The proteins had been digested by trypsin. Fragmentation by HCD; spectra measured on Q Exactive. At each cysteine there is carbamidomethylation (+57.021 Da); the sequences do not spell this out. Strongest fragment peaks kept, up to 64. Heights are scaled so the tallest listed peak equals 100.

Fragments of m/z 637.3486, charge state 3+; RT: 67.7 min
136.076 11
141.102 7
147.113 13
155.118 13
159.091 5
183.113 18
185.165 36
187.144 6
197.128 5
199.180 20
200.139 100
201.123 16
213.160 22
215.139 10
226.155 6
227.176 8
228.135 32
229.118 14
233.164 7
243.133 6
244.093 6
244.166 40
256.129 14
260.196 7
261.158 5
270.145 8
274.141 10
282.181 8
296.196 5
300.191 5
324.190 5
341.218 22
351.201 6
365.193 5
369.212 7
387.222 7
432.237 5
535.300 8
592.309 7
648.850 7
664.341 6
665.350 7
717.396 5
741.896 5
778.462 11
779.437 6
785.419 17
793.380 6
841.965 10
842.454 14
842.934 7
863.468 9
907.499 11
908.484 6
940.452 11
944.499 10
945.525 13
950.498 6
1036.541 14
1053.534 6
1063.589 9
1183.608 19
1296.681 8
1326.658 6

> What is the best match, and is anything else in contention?
* NLLSSVLFEEGINHIPK, high

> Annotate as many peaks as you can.
200.139 (a2), 244.166 (y2), 185.165 (int VL-CO), 228.135 (b2), 213.160 (int VL), 341.218 (b3), 199.180 (int LL-CO), 1183.608 (y10), 183.113 (int LS-H2O), 785.419 (y14²⁺), 201.123 (int LS), 256.129 (int SSV-H2O), 1036.541 (y9), 147.113 (y1), 778.462 (y7), 907.499 (y8), 274.141 (int SSV), 841.965 (y15²⁺), 227.176 (int LL), 282.181 (int SVL-H2O), 387.222 (int LSSV), 233.164 (int LF-CO), 592.309 (y10²⁺), 648.850 (y11²⁺), 226.155 (y2-H2O), 741.896 (y13²⁺), 324.190 (b3-NH3), 261.158 (int LF), 300.191 (int SVL), 365.193 (int INH)

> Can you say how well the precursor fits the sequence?
By calculation the m/z is 637.3509, which means an error of -3.6 ppm.